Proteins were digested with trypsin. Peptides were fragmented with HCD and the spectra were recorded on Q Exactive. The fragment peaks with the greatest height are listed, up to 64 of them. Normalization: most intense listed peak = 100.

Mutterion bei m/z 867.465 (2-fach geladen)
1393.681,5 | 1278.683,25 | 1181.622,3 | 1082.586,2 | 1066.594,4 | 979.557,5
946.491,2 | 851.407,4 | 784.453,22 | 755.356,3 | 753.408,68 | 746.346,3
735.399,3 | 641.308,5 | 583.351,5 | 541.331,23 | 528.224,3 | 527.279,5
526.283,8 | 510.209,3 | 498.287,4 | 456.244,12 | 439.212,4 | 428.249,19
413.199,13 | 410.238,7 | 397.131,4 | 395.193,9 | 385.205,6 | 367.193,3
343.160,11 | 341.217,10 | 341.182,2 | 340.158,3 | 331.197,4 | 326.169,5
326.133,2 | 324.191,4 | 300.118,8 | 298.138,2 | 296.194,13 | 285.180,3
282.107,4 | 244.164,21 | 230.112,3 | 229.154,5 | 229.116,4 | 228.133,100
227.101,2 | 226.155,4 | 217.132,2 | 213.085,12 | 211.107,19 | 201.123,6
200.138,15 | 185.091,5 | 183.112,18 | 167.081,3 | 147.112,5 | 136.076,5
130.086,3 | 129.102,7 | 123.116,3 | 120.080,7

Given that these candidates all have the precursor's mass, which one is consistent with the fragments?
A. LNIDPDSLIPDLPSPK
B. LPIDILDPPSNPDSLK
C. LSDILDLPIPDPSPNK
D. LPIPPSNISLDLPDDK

Option A, LNIDPDSLIPDLPSPK. b and y ions with a match: 12 for A, 1 for B, 2 for C and 1 for D.

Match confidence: 99%
Peak assignments: 147.112 (y1) | 244.164 (y2) | 331.197 (y3) | 428.249 (y4) | 541.331 (y5) | 753.408 (y7) | 1181.622 (y11) | 1278.683 (y12) | 228.133 (b2) | 341.217 (b3) | 456.244 (b4) | 755.356 (b7) | 129.102 (y1-H2O) | 130.086 (y1-NH3) | 226.155 (y2-H2O) | 410.238 (y4-H2O) | 735.399 (y7-H2O) | 211.107 (b2-NH3) | 324.191 (b3-NH3) | 439.212 (b4-NH3) | 851.407 (b8-NH3) | 200.138 (a2) | 167.081 (internal PS-H2O) | 183.112 (internal SL-H2O) | 185.091 (internal PS) | 201.123 (internal SL) | 213.085 (internal DP) | 229.116 (internal ID) | 282.107 (internal PDS-H2O) | 300.118 (internal PDS) | 326.169 (internal IDP) | 343.160 (internal NID) | 413.199 (internal PDSL) | 526.283 (internal PDSLI)